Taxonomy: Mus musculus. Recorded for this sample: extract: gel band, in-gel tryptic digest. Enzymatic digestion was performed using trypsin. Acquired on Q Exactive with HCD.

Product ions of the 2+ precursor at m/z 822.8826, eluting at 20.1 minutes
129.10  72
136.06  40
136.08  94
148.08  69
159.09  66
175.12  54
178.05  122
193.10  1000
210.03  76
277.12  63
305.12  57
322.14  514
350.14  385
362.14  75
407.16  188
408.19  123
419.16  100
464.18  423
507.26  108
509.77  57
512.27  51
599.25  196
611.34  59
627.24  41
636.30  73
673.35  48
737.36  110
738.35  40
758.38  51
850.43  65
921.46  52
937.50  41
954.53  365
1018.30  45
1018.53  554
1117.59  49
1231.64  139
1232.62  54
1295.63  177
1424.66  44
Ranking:
  (+57.02)-YEGGYPALTEVM(+15.99)NK (confidence 0.85)
  YE(+57.02)GGYPALTEVM(+15.99)NK (confidence 0.05)
Monoisotopic mass: 1643.7501 Da
Cleavages seen: 10 of 13
Fragment ions under the best match: 193.10 a1, 1018.53 y9, 322.14 a2, 464.18 b4, 350.14 b2, 954.53 y9-CH4SO, 599.25 a5, 407.16 b3, 1295.63 y12, 1231.64 y12-CH4SO, 408.19 y3, 737.36 y6, 507.26 y4, 136.08 immonium Y, 636.30 y5, 129.10 y1-H2O, 850.43 y7, 611.34 int. PALTEV, 509.77 y9^2+, 512.27 int. PALTE, 1117.59 y10-CH4SO, 673.35 y6-CH4SO, 1424.66 y13, 627.24 b5